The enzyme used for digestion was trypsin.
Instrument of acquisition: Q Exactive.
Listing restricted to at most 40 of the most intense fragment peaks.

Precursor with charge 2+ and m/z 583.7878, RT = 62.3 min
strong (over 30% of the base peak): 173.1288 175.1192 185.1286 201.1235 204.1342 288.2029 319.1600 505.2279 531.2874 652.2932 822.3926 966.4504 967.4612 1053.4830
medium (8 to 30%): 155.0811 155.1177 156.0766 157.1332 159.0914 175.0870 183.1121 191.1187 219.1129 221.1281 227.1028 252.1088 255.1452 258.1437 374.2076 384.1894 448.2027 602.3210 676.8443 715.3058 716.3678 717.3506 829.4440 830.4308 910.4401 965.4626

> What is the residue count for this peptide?
12 residues long.

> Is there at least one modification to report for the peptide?
No, nothing to report.

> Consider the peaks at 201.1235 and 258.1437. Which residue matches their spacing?
Between the peaks lies a gap of 57.0202, matching glycine (G), for which the residue mass is 57.0215.

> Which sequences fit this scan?
LSGSGLFGEDGK - 0.99

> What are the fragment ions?
a2	173.1288
b2-H2O	183.1121
b2	201.1235
y2	204.1342
b3	258.1437
y3	319.1600
b5-H2O	384.1894
y4	448.2027
y5	505.2279
y6	652.2932
y8	822.3926
y10	966.4504
y10 M+1	967.4612
y11	1053.4830

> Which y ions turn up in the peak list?
y2, y3, y4, y5, y6, y8, y10 and y11.

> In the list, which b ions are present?
b2 and b3.